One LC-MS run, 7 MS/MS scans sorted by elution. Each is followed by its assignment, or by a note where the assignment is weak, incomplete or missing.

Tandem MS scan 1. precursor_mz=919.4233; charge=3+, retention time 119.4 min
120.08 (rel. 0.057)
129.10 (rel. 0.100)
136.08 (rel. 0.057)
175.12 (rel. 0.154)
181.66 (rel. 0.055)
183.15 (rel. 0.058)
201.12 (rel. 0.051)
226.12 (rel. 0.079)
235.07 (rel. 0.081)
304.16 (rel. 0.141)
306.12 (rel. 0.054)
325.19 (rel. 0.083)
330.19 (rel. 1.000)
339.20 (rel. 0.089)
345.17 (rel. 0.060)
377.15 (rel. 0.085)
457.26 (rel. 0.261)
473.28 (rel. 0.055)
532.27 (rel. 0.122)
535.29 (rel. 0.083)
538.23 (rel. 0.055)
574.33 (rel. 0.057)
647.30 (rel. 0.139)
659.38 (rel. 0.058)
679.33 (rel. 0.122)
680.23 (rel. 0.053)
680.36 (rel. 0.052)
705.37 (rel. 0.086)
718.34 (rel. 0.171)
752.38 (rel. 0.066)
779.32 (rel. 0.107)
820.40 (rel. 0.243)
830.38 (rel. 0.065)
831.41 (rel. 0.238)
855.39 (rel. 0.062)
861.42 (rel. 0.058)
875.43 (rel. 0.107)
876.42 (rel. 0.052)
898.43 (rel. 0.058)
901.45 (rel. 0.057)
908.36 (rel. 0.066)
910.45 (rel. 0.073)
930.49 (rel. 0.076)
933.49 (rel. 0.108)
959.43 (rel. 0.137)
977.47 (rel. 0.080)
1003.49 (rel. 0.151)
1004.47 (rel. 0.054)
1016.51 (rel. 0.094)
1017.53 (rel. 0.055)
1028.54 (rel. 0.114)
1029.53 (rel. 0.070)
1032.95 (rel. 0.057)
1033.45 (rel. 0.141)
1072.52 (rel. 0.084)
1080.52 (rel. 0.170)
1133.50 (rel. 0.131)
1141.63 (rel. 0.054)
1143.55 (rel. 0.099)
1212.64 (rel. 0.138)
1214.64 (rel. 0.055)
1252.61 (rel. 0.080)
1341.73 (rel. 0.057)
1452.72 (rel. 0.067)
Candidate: AVGSGHSFTDIAC[+57.0215]TDGVM[+15.9949]IDMTGLQR picked at isotope +1
Chance of being right: 0.90
Fragment assignments: 820.40 y7, 718.34 y13-NH3^2, 1080.52 y9, 175.12 y1, 959.43 b10, 933.49 y8, 1143.55 b12, 705.37 y6, 1072.52 b11, 574.33 y5, 120.08 imm. F, 473.28 y4

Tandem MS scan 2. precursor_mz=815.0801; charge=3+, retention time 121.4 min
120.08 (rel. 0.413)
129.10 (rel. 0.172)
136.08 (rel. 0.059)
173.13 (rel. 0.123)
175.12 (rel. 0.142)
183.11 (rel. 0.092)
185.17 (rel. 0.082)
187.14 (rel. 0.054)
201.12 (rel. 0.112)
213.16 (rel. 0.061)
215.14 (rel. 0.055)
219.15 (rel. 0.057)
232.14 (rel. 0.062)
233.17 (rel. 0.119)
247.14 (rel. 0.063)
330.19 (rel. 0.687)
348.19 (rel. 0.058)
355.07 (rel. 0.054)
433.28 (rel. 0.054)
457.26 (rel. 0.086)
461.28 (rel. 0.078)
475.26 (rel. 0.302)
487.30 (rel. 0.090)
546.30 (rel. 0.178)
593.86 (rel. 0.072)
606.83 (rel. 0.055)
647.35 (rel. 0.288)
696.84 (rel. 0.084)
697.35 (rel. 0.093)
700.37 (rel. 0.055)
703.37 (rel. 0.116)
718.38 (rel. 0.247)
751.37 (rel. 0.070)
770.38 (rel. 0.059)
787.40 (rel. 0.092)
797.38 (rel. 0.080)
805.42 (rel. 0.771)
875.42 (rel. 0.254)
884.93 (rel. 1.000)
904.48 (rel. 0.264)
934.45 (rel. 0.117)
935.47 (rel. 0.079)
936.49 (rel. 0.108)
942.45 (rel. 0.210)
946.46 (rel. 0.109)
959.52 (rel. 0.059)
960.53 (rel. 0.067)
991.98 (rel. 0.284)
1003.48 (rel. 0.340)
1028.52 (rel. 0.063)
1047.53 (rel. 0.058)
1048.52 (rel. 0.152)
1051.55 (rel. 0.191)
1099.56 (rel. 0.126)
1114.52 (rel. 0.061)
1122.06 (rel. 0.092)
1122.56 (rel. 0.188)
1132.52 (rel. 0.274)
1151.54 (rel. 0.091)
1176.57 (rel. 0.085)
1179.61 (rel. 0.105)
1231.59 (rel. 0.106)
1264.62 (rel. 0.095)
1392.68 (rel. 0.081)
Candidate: VTFIVDPNNEIQFVSATAGSVGR, carrying a sodium ion in place of a proton (+21.982 Da) at an undetermined site
Chance of being right: 0.90
Fragment assignments: 884.93 y17^2, 805.42 y9, 120.08 imm. F, 475.26 y5, 647.35 y7, 991.98 y19^2, 904.48 y10, 718.38 y8, 942.45 y18^2, 1051.55 y11, 1122.56 y21^2 13C, 546.30 y6, 1048.52 y20^2, 175.12 y1, 173.13 a2, 201.12 b2, 1179.61 y12, 1264.62 b11, 1122.06 y21^2, 787.40 y9-H2O, 183.11 b2-H2O, 1151.54 b10, 185.17 int(IV-CO), 1392.68 b12, 461.28 b4, 247.14 int(FV), 232.14 y2, 213.16 int(IV), 770.38 y15-H2O^2, 348.19 b3, 219.15 int(FV-CO), 433.28 a4

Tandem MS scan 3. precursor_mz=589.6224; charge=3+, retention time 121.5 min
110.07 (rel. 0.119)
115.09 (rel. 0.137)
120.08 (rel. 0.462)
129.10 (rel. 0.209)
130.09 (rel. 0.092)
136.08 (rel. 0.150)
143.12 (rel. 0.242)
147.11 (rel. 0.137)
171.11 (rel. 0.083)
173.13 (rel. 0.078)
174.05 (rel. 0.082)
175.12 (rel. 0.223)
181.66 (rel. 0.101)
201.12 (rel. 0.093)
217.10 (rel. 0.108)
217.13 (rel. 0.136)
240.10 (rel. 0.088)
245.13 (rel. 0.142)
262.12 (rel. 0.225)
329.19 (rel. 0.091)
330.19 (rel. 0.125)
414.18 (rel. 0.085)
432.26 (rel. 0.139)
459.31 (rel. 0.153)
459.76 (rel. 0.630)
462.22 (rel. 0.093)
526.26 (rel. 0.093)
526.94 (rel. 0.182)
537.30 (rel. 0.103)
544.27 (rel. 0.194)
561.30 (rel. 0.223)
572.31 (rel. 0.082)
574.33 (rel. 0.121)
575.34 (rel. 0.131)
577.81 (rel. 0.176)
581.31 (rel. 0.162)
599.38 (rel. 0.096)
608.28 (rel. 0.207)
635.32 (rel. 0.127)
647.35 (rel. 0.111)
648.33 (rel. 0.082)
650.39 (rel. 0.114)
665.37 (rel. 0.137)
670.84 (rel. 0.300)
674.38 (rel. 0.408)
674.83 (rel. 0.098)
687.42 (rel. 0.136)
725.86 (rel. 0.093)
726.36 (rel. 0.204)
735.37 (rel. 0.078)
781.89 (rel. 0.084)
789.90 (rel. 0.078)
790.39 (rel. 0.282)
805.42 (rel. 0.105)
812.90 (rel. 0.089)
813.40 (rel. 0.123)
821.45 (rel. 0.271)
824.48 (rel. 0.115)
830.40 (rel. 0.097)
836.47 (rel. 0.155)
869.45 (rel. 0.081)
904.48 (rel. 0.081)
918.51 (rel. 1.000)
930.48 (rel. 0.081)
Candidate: AAFEHAGLDW[+3.9949]QQYVK
Chance of being right: 0.35
Fragment assignments: 120.08 imm. F, 129.10 y1-H2O, 136.08 imm. Y, 147.11 y1, 115.09 a2, 665.37 y5, 813.40 y13^2 13C, 110.07 imm. H, 537.30 y4, 674.83 y11^2, 130.09 y1-NH3, 812.90 y13^2, 648.33 y5-NH3

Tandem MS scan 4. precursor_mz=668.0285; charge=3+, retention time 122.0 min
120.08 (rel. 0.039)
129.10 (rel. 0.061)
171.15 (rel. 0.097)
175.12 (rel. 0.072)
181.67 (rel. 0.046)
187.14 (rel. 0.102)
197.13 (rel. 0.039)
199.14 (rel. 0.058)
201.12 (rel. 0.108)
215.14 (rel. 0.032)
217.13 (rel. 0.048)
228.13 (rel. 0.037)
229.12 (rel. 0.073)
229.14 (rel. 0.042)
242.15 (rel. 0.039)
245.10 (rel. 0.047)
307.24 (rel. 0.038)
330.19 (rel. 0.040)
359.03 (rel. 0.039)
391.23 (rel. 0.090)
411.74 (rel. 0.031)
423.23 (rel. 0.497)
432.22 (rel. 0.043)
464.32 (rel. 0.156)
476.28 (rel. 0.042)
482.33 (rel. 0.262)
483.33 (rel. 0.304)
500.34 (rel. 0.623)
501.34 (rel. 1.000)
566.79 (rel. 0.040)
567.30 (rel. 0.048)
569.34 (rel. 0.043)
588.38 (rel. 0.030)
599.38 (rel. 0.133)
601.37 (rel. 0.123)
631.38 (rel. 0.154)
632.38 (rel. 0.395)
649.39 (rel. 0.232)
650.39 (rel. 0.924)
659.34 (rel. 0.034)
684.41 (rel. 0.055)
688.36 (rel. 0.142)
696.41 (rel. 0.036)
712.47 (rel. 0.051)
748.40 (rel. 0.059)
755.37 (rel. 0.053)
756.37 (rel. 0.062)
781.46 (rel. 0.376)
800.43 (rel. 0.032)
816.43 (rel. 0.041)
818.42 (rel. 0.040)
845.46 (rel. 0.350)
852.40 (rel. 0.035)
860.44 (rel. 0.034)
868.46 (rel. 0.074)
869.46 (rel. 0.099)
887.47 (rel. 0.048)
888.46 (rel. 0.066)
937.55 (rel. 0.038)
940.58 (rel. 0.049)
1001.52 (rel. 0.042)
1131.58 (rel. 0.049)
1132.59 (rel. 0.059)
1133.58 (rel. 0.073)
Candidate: VVIQEW[+3.9949]IEGVPM[+15.9949]AEIIR
Chance of being right: 0.35
Fragment assignments: 423.23 y7^2, 781.46 y7-CH4SO, 845.46 y7, 601.37 y5, 171.15 a2, 391.23 y7-CH4SO^2, 175.12 y1, 748.40 y6, 199.14 b2, 569.34 b5, 1001.52 b8, 937.55 y9-CH4SO

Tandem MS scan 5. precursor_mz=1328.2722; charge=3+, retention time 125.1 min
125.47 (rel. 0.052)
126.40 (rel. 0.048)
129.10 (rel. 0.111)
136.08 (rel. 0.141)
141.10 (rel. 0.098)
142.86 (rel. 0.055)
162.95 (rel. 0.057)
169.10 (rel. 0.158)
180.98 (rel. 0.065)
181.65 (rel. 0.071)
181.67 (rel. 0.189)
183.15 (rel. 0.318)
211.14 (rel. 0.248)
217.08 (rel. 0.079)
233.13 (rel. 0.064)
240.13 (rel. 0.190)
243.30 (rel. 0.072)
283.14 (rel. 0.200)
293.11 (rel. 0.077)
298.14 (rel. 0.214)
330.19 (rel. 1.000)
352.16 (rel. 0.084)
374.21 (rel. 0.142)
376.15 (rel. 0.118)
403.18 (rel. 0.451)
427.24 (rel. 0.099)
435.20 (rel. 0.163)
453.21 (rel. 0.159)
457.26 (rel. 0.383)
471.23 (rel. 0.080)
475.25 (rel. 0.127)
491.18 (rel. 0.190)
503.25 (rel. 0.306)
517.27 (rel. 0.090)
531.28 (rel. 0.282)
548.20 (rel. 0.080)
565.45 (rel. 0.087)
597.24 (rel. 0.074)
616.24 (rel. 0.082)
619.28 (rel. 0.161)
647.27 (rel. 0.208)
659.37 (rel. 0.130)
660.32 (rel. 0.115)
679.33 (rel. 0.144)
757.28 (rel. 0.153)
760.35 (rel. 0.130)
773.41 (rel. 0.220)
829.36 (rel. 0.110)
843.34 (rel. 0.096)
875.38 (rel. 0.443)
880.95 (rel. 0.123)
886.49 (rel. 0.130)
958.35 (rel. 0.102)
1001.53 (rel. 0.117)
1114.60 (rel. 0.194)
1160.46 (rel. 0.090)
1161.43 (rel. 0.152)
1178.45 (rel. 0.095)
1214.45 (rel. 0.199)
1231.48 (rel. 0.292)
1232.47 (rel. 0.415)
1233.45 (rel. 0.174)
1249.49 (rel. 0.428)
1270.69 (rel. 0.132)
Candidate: QYGC[+57.0215]GAHSDTTAPAGGSTPIYEPYDDGVLDIIEKPAES picked at isotope +1
Chance of being right: 0.90
Fragment assignments: 403.18 y4, 1249.49 b12, 1232.47 b12-NH3, 503.25 int(PIYE), 1231.48 b12-H2O, 531.28 y5, 773.41 y7, 298.14 int(PAE), 647.27 int(PYDDGV), 283.14 int(PAGG), 1114.60 y10, 491.18 b4-H2O, 240.13 int(APA), 757.28 b7-NH3, 1161.43 b11-NH3, 374.21 int(PIY), 136.08 imm. Y, 1270.69 y12, 886.49 y8, 880.95 y16^2, 376.15 int(PYD), 1001.53 y9, 660.32 y6, 958.35 b9-H2O, 1178.45 b11, 1160.46 b11-H2O, 616.24 b12-H2O^2, 548.20 b5-H2O, 217.08 y2-H2O

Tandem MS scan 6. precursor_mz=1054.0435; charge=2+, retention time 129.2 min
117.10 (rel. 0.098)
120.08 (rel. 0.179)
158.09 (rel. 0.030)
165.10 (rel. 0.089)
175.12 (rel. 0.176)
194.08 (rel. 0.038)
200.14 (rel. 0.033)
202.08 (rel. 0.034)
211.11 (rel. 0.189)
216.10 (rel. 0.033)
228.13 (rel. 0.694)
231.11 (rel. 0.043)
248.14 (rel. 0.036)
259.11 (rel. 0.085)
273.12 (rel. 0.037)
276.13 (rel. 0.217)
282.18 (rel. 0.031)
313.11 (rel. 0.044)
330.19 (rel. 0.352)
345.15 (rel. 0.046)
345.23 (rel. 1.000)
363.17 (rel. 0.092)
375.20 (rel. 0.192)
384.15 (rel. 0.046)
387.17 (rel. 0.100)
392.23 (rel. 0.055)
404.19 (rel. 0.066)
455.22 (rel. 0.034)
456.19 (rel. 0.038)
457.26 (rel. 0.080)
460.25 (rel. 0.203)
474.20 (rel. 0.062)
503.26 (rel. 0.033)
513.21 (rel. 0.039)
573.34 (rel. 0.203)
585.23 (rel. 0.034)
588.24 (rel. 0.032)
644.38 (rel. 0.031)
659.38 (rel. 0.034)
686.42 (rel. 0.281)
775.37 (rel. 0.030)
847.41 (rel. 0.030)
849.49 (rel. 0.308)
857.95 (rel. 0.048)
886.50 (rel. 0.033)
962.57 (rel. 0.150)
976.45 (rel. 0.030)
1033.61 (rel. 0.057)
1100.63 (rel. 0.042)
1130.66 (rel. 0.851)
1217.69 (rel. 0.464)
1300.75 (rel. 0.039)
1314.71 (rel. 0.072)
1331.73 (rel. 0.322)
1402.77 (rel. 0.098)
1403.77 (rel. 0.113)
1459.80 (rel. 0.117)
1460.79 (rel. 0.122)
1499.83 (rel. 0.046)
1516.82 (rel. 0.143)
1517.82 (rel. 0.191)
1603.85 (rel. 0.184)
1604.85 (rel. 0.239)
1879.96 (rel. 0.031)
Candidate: VQFQSGGANSPALYLLDGLR picked at isotope +1
Chance of being right: 0.70
Alternatives: VQFQ[+0.9840]SGGANSPALYLLDGLR (0.15)
Fragment assignments for the first candidate: 345.23 y3, 1130.66 y10, 228.13 b2, 1217.69 y11, 1331.73 y12, 849.49 y7, 686.42 y6, 1604.85 y16 13C, 276.13 int(QF), 460.25 y4, 573.34 y5, 375.20 b3, 1517.82 y15 13C, 211.11 b2-NH3, 1603.85 y16, 120.08 imm. F, 175.12 y1, 962.57 y8, 1516.82 y15, 1460.79 y14 13C, 1459.80 y14, 1403.77 y13 13C, 1402.77 y13, 363.17 int(FQS), 1314.71 y12-NH3, 404.19 int(QFQ), 1033.61 y9, 345.15 int(FQS-H2O), 273.12 int(QSG), 248.14 int(QF-CO), 202.08 int(NS), 200.14 a2, 503.26 b4, 216.10 int(QS), 282.18 int(PAL), 775.37 b8, 158.09 y1-NH3, 976.45 b10

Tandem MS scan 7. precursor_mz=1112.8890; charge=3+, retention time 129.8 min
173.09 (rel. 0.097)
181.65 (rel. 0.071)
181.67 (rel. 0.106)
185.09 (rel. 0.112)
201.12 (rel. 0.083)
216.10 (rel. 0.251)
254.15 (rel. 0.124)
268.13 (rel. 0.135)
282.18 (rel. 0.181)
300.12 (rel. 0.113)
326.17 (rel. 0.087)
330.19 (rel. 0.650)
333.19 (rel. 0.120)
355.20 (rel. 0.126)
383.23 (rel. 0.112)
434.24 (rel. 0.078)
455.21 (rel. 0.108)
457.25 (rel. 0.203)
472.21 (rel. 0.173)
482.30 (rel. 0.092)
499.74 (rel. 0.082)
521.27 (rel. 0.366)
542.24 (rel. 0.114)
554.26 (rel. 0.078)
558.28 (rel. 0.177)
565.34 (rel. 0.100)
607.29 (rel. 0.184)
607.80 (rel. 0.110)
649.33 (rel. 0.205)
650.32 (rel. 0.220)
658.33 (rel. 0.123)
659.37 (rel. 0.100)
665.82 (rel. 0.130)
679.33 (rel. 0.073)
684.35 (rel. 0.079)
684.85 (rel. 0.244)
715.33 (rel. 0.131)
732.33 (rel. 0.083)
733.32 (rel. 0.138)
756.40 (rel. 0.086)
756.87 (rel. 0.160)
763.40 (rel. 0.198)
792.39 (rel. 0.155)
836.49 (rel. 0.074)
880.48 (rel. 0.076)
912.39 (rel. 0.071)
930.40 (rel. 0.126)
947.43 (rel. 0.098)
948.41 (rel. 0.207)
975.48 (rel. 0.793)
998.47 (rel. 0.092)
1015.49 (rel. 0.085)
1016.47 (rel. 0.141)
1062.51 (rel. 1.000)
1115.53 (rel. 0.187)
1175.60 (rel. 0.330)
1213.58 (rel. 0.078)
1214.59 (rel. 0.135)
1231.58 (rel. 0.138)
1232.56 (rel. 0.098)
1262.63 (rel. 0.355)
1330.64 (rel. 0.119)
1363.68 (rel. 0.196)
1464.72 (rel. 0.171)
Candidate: SQPSTAN[+0.9840]GGFPSVVVTAVTATTSISPDIESTWK
Chance of being right: 0.85
Fragment assignments: 1062.51 y9, 975.48 y8, 521.27 y4, 1262.63 y11, 1175.60 y10, 216.10 b2, 650.32 y5, 948.41 b10, 763.40 y6, 1363.68 y12, 472.21 int(PSTAN[+0.9840]), 1464.72 y13, 1231.58 b13, 930.40 b10-H2O, 333.19 y2, 1330.64 b14, 300.12 int(SPD), 185.09 int(PS), 383.23 int(PSVV), 455.21 int(PDIE), 173.09 int(TA), 482.30 int(PSVVV), 326.17 int(PDI), 201.12 int(VT), 434.24 y3, 554.26 b6-H2O

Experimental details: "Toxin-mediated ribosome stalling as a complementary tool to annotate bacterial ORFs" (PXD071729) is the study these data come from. The sample is from Mycobacterium tuberculosis H37Rv. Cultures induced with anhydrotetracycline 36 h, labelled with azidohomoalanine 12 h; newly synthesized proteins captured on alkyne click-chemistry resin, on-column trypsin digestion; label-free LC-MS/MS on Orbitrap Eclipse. The protease here was trypsin. Note that the instrument was Orbitrap Eclipse.